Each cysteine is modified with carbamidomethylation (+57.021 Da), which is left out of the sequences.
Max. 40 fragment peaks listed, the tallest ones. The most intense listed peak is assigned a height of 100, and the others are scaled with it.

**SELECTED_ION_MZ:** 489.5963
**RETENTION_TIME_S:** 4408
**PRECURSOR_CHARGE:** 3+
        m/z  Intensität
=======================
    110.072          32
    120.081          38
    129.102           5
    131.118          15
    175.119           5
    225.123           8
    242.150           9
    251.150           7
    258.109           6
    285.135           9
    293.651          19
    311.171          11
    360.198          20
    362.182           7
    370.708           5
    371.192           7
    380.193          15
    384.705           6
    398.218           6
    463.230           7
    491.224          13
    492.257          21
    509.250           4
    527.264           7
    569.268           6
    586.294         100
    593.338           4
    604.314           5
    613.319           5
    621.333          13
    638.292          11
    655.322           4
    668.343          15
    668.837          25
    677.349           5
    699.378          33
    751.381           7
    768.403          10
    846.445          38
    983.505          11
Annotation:
- 110.072: H immonium
- 120.081: F immonium
- 175.119: y1
- 225.123: b2-NH3
- 242.150: b2
- 251.150: int. LH
- 258.109: int. QE
- 285.135: y5-NH3++
- 293.651: y5++
- 311.171: b5++
- 360.198: y3
- 362.182: int. ELH-H2O
- 371.192: b3
- 380.193: int. ELH
- 384.705: b6++
- 398.218: int. LHF
- 492.257: y8++
- 527.264: int. ELHF
- 569.268: y5-NH3
- 586.294: y5
- 593.338: a5
- 604.314: b5-NH3
- 613.319: y10++
- 621.333: b5
- 668.343: y11-H2O++
- 668.837: y11-NH3++
- 677.349: y11++
- 699.378: y6
- 751.381: b6-NH3
- 768.403: b6
- 846.445: y7
- 983.505: y8
Candidate sequences:
* IQELHFLPEQGR - 99%
Molecular formula: C66H103N19O19
Intensity explained: 89%
Bonds covered: 9 of 11
Protein match: Lethal giant larvae homologue 2 domain-containing protein (NEMVEDRAFT_v1g85009, A7RKR7)
Location: 81-92
Measured neutral mass: 1465.767 Da
Order not fixed by the main ion series: P8-E9, Q10-G11

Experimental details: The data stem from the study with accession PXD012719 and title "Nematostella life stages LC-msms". organism=Nematostella vectensis. Digest: trypsin. Instrument: Q Exactive; fragmentation: HCD.